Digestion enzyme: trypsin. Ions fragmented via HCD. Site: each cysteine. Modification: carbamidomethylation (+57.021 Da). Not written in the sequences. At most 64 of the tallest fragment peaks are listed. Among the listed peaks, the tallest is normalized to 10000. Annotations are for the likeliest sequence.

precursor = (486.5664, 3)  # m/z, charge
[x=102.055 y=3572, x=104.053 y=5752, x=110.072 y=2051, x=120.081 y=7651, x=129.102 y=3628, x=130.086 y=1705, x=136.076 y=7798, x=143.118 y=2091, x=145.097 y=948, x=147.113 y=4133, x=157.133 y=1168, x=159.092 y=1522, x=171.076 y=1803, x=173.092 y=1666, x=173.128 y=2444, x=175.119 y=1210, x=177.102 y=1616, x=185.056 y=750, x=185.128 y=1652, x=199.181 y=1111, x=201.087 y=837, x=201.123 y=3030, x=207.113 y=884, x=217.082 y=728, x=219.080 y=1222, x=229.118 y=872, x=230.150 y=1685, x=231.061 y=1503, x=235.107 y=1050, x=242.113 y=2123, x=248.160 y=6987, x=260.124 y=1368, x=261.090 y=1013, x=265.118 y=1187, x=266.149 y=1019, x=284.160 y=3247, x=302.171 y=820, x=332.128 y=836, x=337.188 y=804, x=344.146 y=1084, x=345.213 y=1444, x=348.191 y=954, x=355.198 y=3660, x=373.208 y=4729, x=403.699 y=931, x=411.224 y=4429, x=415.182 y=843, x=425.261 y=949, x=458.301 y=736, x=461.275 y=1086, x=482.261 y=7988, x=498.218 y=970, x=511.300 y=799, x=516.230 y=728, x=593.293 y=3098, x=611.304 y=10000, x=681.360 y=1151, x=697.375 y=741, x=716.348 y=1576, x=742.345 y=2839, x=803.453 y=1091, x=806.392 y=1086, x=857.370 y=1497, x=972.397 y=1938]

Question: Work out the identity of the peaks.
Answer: y1 147.113; y2 248.160; y3 411.224; y4 482.261; y5 611.304; y6 742.345; y7 857.370; y8 972.397; b2 201.123; b3 302.171; b4 373.208; b7 716.348; y1-H2O 129.102; y1-NH3 130.086; y2-H2O 230.150; y5-H2O 593.293; b3-H2O 284.160; b4-H2O 355.198; a2 173.128; a4 345.213; TA-CO internal 145.097; AI-CO internal 157.133; TA internal 173.092; AI internal 185.128; EA internal 201.087; AY-CO internal 207.113; ID internal 229.118; DD internal 231.061; AY internal 235.107; STA-H2O internal 242.113; STA internal 260.124; ME internal 261.090; YT internal 265.118; MEA internal 332.128; IDD internal 344.146; AIDD internal 415.182; immonium E 102.055; immonium M 104.053; immonium Y 136.076

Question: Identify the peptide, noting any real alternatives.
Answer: {"ISTAIDDMEAYTK": 0.99}

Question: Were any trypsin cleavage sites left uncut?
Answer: No missed cleavages.

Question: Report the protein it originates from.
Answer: Deoxynucleoside triphosphate triphosphohydrolase SAMHD1 (SAMHD1, Q9Y3Z3), residues 409 to 421.

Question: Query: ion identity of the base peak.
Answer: m/z 611.304 corresponds to y5, i.e. the last 5 residues (EAYTK), charge 1+.

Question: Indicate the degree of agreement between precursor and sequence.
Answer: theoretical_mz=486.5658; error=+1.2 ppm.